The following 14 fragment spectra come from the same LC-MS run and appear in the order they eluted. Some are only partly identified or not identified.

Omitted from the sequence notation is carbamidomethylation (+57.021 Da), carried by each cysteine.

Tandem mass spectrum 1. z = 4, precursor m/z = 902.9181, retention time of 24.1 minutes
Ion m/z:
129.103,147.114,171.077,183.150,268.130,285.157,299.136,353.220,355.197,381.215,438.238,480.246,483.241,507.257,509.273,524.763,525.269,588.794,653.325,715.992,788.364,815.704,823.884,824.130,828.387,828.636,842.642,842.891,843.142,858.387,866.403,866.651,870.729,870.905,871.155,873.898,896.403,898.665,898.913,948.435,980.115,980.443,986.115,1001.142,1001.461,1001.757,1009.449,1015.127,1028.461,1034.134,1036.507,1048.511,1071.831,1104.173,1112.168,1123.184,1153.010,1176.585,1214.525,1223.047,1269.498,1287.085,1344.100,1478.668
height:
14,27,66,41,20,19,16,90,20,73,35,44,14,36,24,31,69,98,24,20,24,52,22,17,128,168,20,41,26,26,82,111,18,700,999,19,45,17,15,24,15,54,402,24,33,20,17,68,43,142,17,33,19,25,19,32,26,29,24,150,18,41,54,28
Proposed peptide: GAP(+15.99)GPIGSP(+15.99)GVNGAP(+15.99)GEAGRDGNP(+15.99)GNDGAP(+15.99)GRNGAP(+15.99)GYK
Conf.: 0.35
Close rivals: none
Peak labels: 871.16 = y37(4+)+i; 870.91 = y37(4+); 986.12 = y31(3+); 1223.05 = y25(2+); 1034.13 = y33(3+); 588.79 = y12(2+); 381.22 = P(+15.99)GPI internal; 525.27 = P(+15.99)GPIGS internal; 1015.13 = y32(3+); 1344.10 = y28(2+); 815.70 = y25(3+); 896.40 = y28(3+); 480.25 = y4; 1287.09 = y27(2+); 842.89 = y36(4+)+i; 438.24 = P(+15.99)GPIG internal; 1048.51 = y10; 1123.18 = y36(3+); 524.76 = y10(2+); 1176.59 = y12; 1478.67 = y31(2+); 147.11 = y1; 858.39 = y27(3+); 843.14 = y36(4+)+2i; 1104.17 = y35(3+); 948.44 = y30(3+); 788.36 = y16(2+); 1214.53 = y25-NH3(2+); 509.27 = b6; 653.33 = b8; 355.20 = PIGS internal; 842.64 = y36(4+); 268.13 = P(+15.99)GP internal; 715.99 = y22(3+); 1071.83 = y34(3+); 873.90 = y18(2+); 1009.45 = y20(2+); 1036.51 = b12; 898.67 = precursor-NH3(4+); 299.14 = b4; 898.91 = precursor-NH3(4+)+i; 129.10 = y1-H2O

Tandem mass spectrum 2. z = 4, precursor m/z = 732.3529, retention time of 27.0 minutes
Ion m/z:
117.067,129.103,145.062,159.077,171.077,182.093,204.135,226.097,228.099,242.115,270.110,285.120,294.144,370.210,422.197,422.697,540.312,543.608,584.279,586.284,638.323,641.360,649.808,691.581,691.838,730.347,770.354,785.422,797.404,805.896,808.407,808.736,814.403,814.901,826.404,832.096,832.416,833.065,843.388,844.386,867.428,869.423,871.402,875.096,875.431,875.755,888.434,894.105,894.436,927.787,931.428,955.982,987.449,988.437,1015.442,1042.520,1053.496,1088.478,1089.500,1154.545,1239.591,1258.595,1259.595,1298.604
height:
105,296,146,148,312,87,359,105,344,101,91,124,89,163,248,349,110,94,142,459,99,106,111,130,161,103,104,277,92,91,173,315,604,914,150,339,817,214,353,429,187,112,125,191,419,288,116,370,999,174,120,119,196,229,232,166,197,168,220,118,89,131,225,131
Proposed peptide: GSTGEAGRP(+15.99)GEP(+15.99)GLP(+15.99)GAKGLTGSP(+15.99)GSPGNDGK
Conf.: 0.25
Close rivals: GSTGEAGRP(+15.99)GEP(+15.99)GLP(+15.99)GAKGLTGSPGSP(+15.99)GNDGK (0.10)
Peak labels (first sequence): 894.44 = y29(3+); 814.90 = y18(2+); 832.42 = y27(3+); 844.39 = y9; 875.43 = y28(3+); 204.14 = y2; 422.70 = y9(2+); 228.10 = b3-H2O; 808.74 = y26(3+); 171.08 = P(+15.99)G internal; 129.10 = y1-H2O; 1015.44 = b11; 988.44 = y11; 1259.60 = y14; 1089.50 = y12; 987.45 = a11; 370.21 = P(+15.99)GAK internal; 159.08 = TG internal; 145.06 = b2; 1298.60 = b14; 285.12 = b4-H2O; 931.43 = y10; 649.81 = b14(2+); 117.07 = a2; 770.35 = b17(2+); 242.12 = P(+15.99)GA internal; 543.61 = y18(3+); 805.90 = y18-H2O(2+); 294.14 = y6(2+); 1239.59 = y27-NH3(2+)

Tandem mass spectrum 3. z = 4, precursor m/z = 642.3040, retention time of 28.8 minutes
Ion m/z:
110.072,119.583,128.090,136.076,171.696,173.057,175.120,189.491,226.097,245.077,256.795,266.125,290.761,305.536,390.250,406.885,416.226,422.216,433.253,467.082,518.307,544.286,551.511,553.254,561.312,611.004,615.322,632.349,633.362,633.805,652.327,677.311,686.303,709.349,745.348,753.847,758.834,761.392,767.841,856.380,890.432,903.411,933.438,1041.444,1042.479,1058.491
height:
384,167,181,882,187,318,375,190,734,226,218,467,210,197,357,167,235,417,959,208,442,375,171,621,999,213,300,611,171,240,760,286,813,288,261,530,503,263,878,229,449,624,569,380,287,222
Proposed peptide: HQGVMVGM(+15.99)GQKDSYVGDEAQSK(+43.01)R
Conf.: 0.90
Close rivals: none
Mods: oxidation on M8 and carbamylation on K22
Theoretical neutral mass: 2565.1700 Da
Stretches of unproven order: H1-Q2, G3-V4, G9-S13, G16-D17, S21-K22
Peak labels: 561.31 = y4; 433.25 = y3; 136.08 = imm(Y); 767.84 = b14(2+); 686.30 = b13(2+); 652.33 = b6; 903.41 = b17(2+); 553.25 = b5; 632.35 = y5; 933.44 = y8; 758.83 = b14-H2O(2+); 266.13 = b2; 422.22 = b4; 110.07 = imm(H); 175.12 = y1; 544.29 = y4-NH3; 173.06 = GD internal; 615.32 = y5-NH3; 709.35 = b7; 677.31 = b13-H2O(2+); 761.39 = y6; 416.23 = y3-NH3; 856.38 = b8; 245.08 = DE internal

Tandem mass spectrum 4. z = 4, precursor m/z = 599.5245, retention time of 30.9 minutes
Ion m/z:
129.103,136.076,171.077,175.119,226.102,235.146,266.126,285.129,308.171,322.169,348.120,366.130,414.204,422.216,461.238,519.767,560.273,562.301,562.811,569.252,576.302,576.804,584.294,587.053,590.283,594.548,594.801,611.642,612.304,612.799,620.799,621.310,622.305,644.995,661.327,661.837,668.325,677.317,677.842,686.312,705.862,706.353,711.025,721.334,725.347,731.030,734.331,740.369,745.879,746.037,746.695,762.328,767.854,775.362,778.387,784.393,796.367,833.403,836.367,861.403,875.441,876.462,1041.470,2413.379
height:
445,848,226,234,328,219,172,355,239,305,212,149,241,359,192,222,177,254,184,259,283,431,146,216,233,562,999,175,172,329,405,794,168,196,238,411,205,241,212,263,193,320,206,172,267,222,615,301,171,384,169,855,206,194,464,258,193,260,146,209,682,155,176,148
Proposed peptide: HQGVM(+15.99)VGMGQKDSYVGDEAQS(+27.99)K
Conf.: 0.85
Close rivals: none
Mods: oxidation on M5 and formylation on S21
Theoretical neutral mass: 2394.0580 Da
Stretches of unproven order: H1-Q2, G3-V4, M8-Q10, K11-S13, G16-D17, A19-K22
Peak labels: 762.33 = y7; 136.08 = imm(Y); 129.10 = y1-H2O; 422.22 = b4; 285.13 = b5(2+); 725.35 = b7; 686.31 = b13(2+); 569.25 = b5; 677.32 = b13-H2O(2+); 590.28 = y5; 348.12 = DSY-H2O internal; 861.40 = y8; 767.85 = b14(2+); 668.33 = b6; 461.24 = y4; 1041.47 = b10; 266.13 = b2; 366.13 = DSY internal

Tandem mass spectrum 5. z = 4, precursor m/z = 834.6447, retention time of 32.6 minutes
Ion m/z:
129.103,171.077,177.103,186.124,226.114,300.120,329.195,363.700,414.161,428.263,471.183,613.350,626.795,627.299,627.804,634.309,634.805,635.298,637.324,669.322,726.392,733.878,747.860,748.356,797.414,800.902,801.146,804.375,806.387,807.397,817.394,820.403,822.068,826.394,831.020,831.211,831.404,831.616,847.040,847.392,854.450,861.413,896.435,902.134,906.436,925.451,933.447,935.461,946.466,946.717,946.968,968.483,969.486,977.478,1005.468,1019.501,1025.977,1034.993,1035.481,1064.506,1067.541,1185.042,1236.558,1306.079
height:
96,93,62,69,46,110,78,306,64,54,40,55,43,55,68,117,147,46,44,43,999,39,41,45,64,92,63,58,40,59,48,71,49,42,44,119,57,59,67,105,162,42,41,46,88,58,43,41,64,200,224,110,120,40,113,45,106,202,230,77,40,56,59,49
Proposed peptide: GFSGLDGAKGDP(+15.99)GPAGPKGEP(+15.99)GSP(+15.99)GENGAP(+15.99)GQVGPR
Conf.: 0.30
Close rivals: none
Peak labels: 726.39 = y7; 363.70 = y7(2+); 1034.99 = b23(2+); 854.45 = y9; 634.81 = y13(2+)+i; 969.49 = y10+i; 634.31 = y13(2+); 1005.47 = b11; 968.48 = y10; 300.12 = GEP(+15.99) internal; 1025.98 = b23-H2O(2+); 171.08 = P(+15.99)G internal; 906.44 = b20(2+); 329.20 = y3; 186.12 = KG internal; 414.16 = P(+15.99)GEN internal; 177.10 = a2; 613.35 = y6; 428.26 = y4; 471.18 = P(+15.99)GENG internal; 977.48 = a11

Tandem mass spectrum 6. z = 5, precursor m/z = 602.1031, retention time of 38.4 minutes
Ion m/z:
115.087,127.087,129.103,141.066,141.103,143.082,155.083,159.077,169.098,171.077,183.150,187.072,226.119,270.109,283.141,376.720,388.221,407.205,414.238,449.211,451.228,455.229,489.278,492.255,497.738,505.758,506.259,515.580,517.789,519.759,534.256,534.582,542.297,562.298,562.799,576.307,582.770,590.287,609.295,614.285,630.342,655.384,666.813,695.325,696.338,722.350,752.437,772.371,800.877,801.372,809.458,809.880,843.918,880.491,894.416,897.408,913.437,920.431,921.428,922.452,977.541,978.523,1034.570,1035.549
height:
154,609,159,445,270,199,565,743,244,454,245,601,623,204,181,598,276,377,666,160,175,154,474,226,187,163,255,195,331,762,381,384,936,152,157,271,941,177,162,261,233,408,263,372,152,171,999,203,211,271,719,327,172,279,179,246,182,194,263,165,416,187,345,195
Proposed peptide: GEPGDAGAKGDAGPP(+15.99)GPAGATGPAGPAGPIGAP(+15.99)GPK
Conf.: 0.15
Close rivals: GEP(+15.99)GDAGAKGDAGPPGPAGATGPAGPAGPIGAP(+15.99)GPK (0.15)
Peak labels (first sequence): 752.44 = y8; 542.30 = y6; 159.08 = a2; 809.46 = y9; 414.24 = y4; 226.12 = AGP internal; 187.07 = b2; 376.72 = y8(2+); 489.28 = y11(2+); 977.54 = y11; 655.38 = y7; 1034.57 = y12; 517.79 = y12(2+); 880.49 = y10; 630.34 = y15(2+); 270.11 = PGD internal; 283.14 = GPAG internal; 129.10 = y1-H2O; 455.23 = PAGATG internal

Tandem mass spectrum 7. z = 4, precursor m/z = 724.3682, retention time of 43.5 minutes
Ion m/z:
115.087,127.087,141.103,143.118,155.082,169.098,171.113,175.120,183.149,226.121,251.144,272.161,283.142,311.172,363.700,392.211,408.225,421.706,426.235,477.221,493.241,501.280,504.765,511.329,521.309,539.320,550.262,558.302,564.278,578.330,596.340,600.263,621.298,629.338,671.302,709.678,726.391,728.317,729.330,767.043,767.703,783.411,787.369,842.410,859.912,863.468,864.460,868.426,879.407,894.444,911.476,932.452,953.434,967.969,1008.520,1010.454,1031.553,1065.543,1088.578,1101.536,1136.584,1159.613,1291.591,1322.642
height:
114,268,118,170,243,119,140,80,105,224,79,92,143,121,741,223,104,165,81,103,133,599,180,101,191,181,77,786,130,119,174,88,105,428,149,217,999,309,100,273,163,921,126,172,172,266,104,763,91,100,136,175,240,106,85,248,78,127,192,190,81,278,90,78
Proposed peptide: GLTGPIGPP(+15.99)GPAGAP(+15.99)GDKGEAGPQGPAGPTGAR
Conf.: 0.70
Close rivals: none
Peak labels: 726.39 = y8; 783.41 = y9; 558.30 = y6; 868.43 = y19(2+); 363.70 = y8(2+); 501.28 = y5; 629.34 = y7; 1159.61 = b14; 767.04 = y26(3+); 127.09 = GP-CO internal; 863.47 = b10; 155.08 = GP internal; 226.12 = PQ internal; 392.21 = y9(2+); 1088.58 = b13; 521.31 = b6-H2O; 1101.54 = y25(2+); 539.32 = b6; 504.77 = y11(2+); 932.45 = y21(2+); 596.34 = b7; 859.91 = y19-NH3(2+); 143.12 = a2; 283.14 = GPQ internal; 171.11 = b2; 911.48 = y10; 493.24 = PP(+15.99)GPAG internal; 1065.54 = y12; 311.17 = b4-H2O; 578.33 = b7-H2O; 169.10 = PA internal; 141.10 = PA-CO internal; 967.97 = y22(2+); 408.23 = b5-H2O; 511.33 = a6; 894.44 = y10-NH3; 272.16 = b3; 600.26 = P(+15.99)GDKGE internal; 1008.52 = y11; 1136.58 = y13; 426.24 = b5; 175.12 = y1; 251.14 = y5(2+); 1322.64 = y15; 1031.55 = b12

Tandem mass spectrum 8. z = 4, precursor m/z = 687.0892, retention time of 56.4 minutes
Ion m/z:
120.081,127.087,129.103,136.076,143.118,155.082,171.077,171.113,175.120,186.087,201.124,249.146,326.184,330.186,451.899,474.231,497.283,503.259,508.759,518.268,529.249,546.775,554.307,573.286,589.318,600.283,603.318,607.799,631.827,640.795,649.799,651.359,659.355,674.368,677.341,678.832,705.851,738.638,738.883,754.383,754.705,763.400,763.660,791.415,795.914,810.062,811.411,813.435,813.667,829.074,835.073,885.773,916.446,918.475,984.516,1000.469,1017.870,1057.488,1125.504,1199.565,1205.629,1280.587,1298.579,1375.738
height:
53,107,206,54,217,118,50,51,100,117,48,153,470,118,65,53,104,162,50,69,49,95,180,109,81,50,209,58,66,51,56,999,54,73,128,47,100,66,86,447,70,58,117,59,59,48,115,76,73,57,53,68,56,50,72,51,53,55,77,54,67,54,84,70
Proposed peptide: GDAGPAGPP(+15.99)GFQGLPGPSGPVGEAGKP(+15.99)GER
Conf.: 0.35
Close rivals: none
Peak labels: 754.38 = y16(2+); 503.26 = y16(3+); 677.34 = y14(2+); 705.85 = y15(2+); 175.12 = y1; 1125.50 = b13; 451.90 = y14(3+); 916.45 = y9; 659.36 = y6; 120.08 = imm(F); 474.23 = y4

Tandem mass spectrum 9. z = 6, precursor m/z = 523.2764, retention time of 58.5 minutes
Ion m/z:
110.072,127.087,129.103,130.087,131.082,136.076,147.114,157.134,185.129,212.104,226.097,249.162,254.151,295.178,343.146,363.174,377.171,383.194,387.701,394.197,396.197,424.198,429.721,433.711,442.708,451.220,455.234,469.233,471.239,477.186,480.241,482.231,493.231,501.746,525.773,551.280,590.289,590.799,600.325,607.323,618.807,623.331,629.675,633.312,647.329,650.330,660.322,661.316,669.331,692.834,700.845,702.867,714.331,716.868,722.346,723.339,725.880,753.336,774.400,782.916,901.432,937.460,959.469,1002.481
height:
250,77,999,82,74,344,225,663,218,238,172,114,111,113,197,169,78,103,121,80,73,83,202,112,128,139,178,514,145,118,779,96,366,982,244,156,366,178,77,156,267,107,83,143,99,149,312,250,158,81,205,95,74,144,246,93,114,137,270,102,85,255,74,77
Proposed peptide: ALSDHHIYLEGTLLKPNMVTGGHACTK(+43.01)K
Conf.: 0.80
Close rivals: none
Peak labels: 129.10 = y1-H2O; 501.75 = y9(2+); 157.13 = a2; 469.23 = b8(2+); 493.23 = y9-NH3(2+); 590.29 = b10(2+); 136.08 = imm(Y); 660.32 = b12-H2O(2+); 774.40 = b7; 618.81 = b11(2+); 937.46 = b8; 661.32 = b6; 110.07 = imm(H); 722.35 = y13(2+); 525.77 = b9(2+); 212.10 = PN internal; 147.11 = y1; 185.13 = b2; 343.15 = PNM internal; 669.33 = b12(2+); 551.28 = y10(2+); 650.33 = y5; 471.24 = KPNM internal; 716.87 = b13-H2O(2+); 633.31 = y5-NH3; 451.22 = y8(2+); 442.71 = y8-NH3(2+); 387.70 = b7(2+); 477.19 = SDHH internal; 725.88 = b13(2+); 254.15 = b3-H2O; 901.43 = y8; 130.09 = y1-NH3; 394.20 = y6(2+); 1002.48 = y9

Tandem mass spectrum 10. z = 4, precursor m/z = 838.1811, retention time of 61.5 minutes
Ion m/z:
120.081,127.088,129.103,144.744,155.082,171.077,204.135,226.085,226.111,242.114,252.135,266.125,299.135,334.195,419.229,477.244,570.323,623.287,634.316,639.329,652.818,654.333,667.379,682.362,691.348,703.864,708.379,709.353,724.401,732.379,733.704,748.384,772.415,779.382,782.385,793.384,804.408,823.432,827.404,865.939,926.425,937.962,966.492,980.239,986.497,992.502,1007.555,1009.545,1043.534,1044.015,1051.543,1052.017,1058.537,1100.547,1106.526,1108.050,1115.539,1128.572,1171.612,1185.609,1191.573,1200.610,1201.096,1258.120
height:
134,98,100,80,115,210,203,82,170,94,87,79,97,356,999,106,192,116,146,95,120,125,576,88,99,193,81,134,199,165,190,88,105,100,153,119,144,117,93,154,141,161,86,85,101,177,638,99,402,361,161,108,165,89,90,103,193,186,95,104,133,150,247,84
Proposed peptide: GSPGPPGATGFP(+15.99)GAAGRVGPP(+15.99)GPSGNIGLP(+15.99)GPP(+15.99)GPVGK
Conf.: 0.30
Close rivals: none
Peak labels: 419.23 = y9(2+); 1007.56 = y11; 667.38 = y7; 334.20 = y7(2+); 171.08 = P(+15.99)G internal; 204.14 = y2; 724.40 = y8; 1115.54 = b26(2+); 570.32 = y6; 937.96 = b22(2+); 1200.61 = b28(2+); 804.41 = b19(2+); 120.08 = imm(F); 1191.57 = b28-H2O(2+); 823.43 = y18(2+); 155.08 = PG internal; 477.24 = PGPPGA internal; 986.50 = b23(2+); 779.38 = b10; 129.10 = y1-H2O; 127.09 = PG-CO internal; 299.14 = b4; 242.11 = b3; 1106.53 = b26-H2O(2+); 252.14 = PGP internal

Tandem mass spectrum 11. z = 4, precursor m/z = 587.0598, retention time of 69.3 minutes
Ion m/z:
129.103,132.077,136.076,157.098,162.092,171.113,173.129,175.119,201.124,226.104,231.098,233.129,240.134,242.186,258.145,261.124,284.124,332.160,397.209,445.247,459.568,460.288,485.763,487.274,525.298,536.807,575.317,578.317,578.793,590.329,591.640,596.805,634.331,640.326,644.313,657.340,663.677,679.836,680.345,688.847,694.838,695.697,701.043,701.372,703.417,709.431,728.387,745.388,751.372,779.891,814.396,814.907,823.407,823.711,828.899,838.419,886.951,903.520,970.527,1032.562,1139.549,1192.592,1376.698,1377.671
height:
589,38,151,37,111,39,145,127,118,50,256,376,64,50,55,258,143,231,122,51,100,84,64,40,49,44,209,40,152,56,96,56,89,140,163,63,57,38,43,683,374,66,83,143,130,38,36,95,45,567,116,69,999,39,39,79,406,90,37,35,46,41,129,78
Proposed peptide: (+26.02)-YAALKPGELPSCESLKDTIAR
Conf.: 0.85
Close rivals: none
Mods: an acetaldehyde adduct on the N-terminus
Theoretical neutral mass: 2344.2097 Da
Stretches of unproven order: Y1-A2, G7-E8, S14-L15, T18-A20
Peak labels: 688.85 = y12(2+); 886.95 = y16(2+); 233.13 = a2; 261.12 = b2; 332.16 = b3; 575.32 = y5; 136.08 = imm(Y); 173.13 = SL-CO internal; 284.12 = PGE internal; 640.33 = y11(2+); 703.42 = y6; 1376.70 = y12; 175.12 = y1; 397.21 = PGEL internal; 201.12 = SL internal; 162.09 = a1; 459.57 = y12(3+); 591.64 = y16(3+); 745.39 = y13(2+); 903.52 = y8; 634.33 = y17(3+); 460.29 = y4; 838.42 = y15(2+); 695.70 = y19(3+); 657.34 = b12(2+); 596.81 = y10(2+); 445.25 = b4; 242.19 = LK internal; 680.35 = y12-NH3(2+); 1192.59 = y10; 679.84 = y12-H2O(2+); 1032.56 = y9

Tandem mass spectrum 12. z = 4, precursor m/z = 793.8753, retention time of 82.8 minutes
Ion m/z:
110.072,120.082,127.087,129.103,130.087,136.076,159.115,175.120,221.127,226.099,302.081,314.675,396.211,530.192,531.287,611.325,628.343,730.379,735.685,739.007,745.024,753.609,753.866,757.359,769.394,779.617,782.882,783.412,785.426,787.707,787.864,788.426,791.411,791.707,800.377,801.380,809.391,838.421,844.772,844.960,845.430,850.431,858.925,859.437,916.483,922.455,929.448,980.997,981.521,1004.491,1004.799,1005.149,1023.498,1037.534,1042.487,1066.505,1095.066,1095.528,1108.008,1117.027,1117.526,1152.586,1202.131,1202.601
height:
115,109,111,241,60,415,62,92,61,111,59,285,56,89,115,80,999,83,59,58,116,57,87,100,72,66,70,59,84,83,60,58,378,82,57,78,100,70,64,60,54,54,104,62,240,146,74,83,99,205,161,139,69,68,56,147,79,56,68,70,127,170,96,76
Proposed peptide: (+26.02)-CDIDIRKDLYANNVMSGGTTMYPGIADR
Conf.: 0.40
Close rivals: none
Peak labels: 628.34 = y6; 136.08 = imm(Y); 791.41 = y7; 314.68 = y6(2+); 1066.51 = b19-H2O(2+); 922.46 = y8; 1117.53 = b20-NH3(2+); 531.29 = y5; 858.93 = b14(2+); 809.39 = b13(2+); 175.12 = y1; 530.19 = b4; 611.33 = y6-NH3; 1117.03 = b20-H2O(2+); 1023.50 = y9; 302.08 = b2; 800.38 = b13-H2O(2+); 1042.49 = b8; 396.21 = y7(2+)

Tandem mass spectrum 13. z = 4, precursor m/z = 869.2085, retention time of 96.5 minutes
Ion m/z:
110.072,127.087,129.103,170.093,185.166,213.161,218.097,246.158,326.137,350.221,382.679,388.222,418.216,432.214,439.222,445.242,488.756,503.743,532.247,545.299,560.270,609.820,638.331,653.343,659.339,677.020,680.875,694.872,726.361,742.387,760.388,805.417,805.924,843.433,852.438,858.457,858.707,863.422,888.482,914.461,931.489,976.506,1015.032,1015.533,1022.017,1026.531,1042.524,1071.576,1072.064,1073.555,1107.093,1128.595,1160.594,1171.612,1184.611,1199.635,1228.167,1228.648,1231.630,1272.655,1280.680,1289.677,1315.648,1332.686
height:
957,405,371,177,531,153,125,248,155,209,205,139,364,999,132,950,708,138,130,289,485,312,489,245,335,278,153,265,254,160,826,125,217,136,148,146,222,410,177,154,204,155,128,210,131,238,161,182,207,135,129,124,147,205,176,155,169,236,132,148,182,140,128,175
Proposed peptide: VIHDNFHIIEGLMTTVHAITATQK(+43.01)TVDGPSGK
Conf.: 0.90
Close rivals: none
Mods: carbamylation on K24
Theoretical neutral mass: 3472.7773 Da
Stretches of unproven order: V1-I2, D4-F6, M13-H17, T22-Q23, P29-K32
Peak labels: 432.21 = b7(2+); 110.07 = imm(H); 445.24 = y5; 760.39 = y8; 488.76 = b8(2+); 185.17 = a2; 638.33 = b11(2+); 560.27 = y6; 863.42 = b7; 129.10 = y1-H2O; 659.34 = y7; 609.82 = b10(2+); 545.30 = b9(2+); 677.02 = b18(3+); 694.87 = b12(2+); 726.36 = b6; 653.34 = b17(3+); 1015.53 = b18(2+)+i; 350.22 = b3; 931.49 = y9; 1071.58 = b19(2+); 1184.61 = y23-NH3(2+); 1332.69 = y13; 1042.52 = y10-NH3; 976.51 = b8; 914.46 = y9-NH3; 213.16 = b2; 852.44 = b15-H2O(2+); 1160.59 = y11; 388.22 = y4; 1231.63 = y12; 1015.03 = b18(2+); 1315.65 = y13-NH3; 1128.60 = y22(2+)

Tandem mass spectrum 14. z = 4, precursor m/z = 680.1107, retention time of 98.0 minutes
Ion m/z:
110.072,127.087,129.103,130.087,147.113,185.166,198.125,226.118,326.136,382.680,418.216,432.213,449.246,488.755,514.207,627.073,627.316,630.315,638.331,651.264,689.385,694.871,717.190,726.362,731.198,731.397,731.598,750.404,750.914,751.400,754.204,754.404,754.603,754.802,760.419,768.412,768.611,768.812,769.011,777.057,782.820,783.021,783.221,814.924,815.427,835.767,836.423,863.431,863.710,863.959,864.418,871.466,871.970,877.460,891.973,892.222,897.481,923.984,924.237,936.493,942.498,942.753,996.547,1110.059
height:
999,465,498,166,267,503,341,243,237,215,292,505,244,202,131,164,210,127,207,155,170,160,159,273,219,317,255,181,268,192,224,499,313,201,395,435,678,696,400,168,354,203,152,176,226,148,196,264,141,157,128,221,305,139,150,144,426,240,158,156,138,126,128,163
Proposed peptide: VIHDNFHIIEGLMTTVHAIT(+27.99)ATQK
Conf.: 0.45
Close rivals: VIHDNFHIIEGLMTTVHAITAT(+27.99)QK (0.45)
Peak labels (first sequence): 110.07 = imm(H); 432.21 = b7(2+); 185.17 = a2; 129.10 = y1-H2O; 897.48 = y8; 760.42 = y7; 871.97 = y16(2+)+i; 726.36 = b6; 147.11 = y1; 449.25 = y8(2+); 815.43 = y15(2+)+i; 871.47 = y16(2+); 638.33 = b11(2+); 488.76 = b8(2+); 750.40 = y14(2+); 814.92 = y15(2+); 689.39 = y6; 130.09 = y1-NH3; 627.07 = y22(4+); 694.87 = b12(2+); 835.77 = y22(3+); 514.21 = HDNF internal; 996.55 = y9

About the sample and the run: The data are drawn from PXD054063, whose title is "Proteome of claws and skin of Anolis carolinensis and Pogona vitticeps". Species in the dataset: Anolis carolinensis and Pogona vitticeps. The study tests whether genes linked to claws (hair keratin homologs and epidermal differentiation complex genes EDYM1 and EDCCs) are expressed as proteins in lizard claws. Claws or claw-bearing toes and skin of the green anole and bearded dragon were compared by shotgun proteomics. Tissue lysed in urea/thiourea/CHAPSO/DTT at 70 °C, homogenized, reduced, alkylated, SP3 bead cleanup, trypsin/LysC digestion, SPE; nano-LC Ultimate 3000 with Orbitrap Exploris 480 and FAIMS. Sample conditions: material: back skin. Protease for the digest: trypsin. Spectra were recorded on Orbitrap Exploris 480 using HCD fragmentation.